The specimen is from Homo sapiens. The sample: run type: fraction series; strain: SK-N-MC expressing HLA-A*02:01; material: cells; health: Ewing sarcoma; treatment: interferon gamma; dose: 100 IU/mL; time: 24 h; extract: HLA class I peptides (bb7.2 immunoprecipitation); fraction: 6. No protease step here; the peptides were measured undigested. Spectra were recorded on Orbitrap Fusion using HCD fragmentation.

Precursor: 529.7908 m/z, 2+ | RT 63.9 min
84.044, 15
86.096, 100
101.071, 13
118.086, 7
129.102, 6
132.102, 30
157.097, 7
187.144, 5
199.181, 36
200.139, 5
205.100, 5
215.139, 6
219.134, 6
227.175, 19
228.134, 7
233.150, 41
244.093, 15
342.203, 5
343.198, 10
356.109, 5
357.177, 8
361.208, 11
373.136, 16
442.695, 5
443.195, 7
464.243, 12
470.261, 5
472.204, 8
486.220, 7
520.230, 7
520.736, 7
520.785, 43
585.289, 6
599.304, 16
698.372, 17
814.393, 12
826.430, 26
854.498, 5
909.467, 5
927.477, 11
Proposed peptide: IIDQEVQTL - firm, 99%
PTMs: none
Calculated monoisotopic mass: 1057.5655 Da
Precursor mass error: +1.4 ppm
Explained intensity: 84%
Backbone bonds with an ion: 7 of 8
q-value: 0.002
Species: Homo sapiens
Observed mass: 1057.567 Da
Ion assignments: 132.102 [y1], 233.150 [y2], 361.208 [y3], 227.175 [b2], 342.203 [b3], 470.261 [b4], 599.304 [b5], 698.372 [b6], 826.430 [b7], 927.477 [b8], 215.139 [y2-H2O], 343.198 [y3-H2O], 814.393 [y7-H2O], 909.467 [b8-H2O], 199.181 [a2], 520.785 [parent-H2O++], 200.139 [int(VQ-CO)], 228.134 [int(VQ)], 244.093 [int(DQ)], 357.177 [int(IDQ)], 373.136 [int(DQE)], 472.204 [int(DQEV)], 486.220 [int(IDQE)], 84.044 [imm. E-H2O], 86.096 [imm. L/I], 101.071 [imm. Q]